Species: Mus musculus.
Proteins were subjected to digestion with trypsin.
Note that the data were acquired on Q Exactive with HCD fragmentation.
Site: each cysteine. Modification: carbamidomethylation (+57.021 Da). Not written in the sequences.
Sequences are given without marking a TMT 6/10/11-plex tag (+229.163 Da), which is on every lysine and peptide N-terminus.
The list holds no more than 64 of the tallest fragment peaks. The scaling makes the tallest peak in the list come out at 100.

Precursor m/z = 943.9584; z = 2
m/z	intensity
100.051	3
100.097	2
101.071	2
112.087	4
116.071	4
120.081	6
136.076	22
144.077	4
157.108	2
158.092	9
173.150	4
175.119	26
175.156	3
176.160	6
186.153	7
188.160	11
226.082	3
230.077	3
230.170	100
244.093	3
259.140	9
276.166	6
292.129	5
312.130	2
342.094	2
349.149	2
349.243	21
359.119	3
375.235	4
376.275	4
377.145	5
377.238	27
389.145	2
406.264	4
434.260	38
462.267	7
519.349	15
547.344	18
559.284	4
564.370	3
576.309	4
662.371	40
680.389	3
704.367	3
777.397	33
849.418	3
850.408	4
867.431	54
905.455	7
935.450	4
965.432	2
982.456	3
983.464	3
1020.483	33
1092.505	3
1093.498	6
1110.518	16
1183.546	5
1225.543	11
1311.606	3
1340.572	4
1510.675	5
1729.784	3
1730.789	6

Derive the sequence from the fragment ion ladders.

The precursor at m/z 943.9584, charge 2+, has a neutral mass of 1885.902 Da.

y series, reading in from the C-terminus, initial value water plus a proton (19.018):
y1 175.119: +156.101 = R
y2 276.166: +101.047 = T
y3 375.235: +99.069 = V
y4 462.267: +87.032 = S
y5 576.309: +114.042 = N
y6 704.367: +128.058 = Q
y7 867.431: +163.064 = Y
y8 982.456: +115.025 = D
y9 1110.518: +128.062 = Q
y10 1225.543: +115.025 = D
y11 1340.572: +115.029 = D
y13 1510.675: +170.103 = possibly A + V, or G + L/I
MH+ minus the last y ion: 376.23 = F with the terminal +229.16

b fragments, read from the N-terminus, starting with one proton (1.007):
b1 377.238: +376.231 = F with the terminal +229.16
b2 434.260: +57.022 = G
b3 547.344: +113.084 = L/I
b4 662.371: +115.027 = D
b5 777.397: +115.026 = D
b6 905.455: +128.058 = Q
b7 1020.483: +115.028 = D
b8 1183.546: +163.063 = Y
b9 1311.606: +128.060 = Q

FGIDDQDYQNSVTR matches; calculated mass 1885.901 Da. The ladders do not distinguish L from I.

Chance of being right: 0.99
Peaks accounted for: [(101.071, "immonium Q"), (112.087, "immonium R-NH3"), (120.081, "immonium F"), (136.076, "immonium Y"), (157.108, "y1-H2O"), (158.092, "y1-NH3"), (175.119, "y1"), (230.170, "whole tag"), (244.093, "internal DQ"), (259.140, "y2-NH3"), (276.166, "y2"), (292.129, "internal YQ"), (349.243, "a1"), (359.119, "internal DDQ"), (375.235, "y3"), (377.238, "b1"), (406.264, "a2"), (434.260, "b2"), (462.267, "y4"), (519.349, "a3"), (547.344, "b3"), (559.284, "y5-NH3"), (576.309, "y5"), (662.371, "b4"), (704.367, "y6"), (777.397, "b5"), (849.418, "y7-H2O"), (850.408, "y7-NH3"), (867.431, "y7"), (905.455, "b6"), (935.450, "parent-NH3++"), (965.432, "y8-NH3"), (982.456, "y8"), (983.464, "y8 isotope"), (1020.483, "b7"), (1092.505, "y9-H2O"), (1093.498, "y9-NH3"), (1110.518, "y9"), (1183.546, "b8"), (1225.543, "y10"), (1311.606, "b9"), (1340.572, "y11"), (1510.675, "y13")]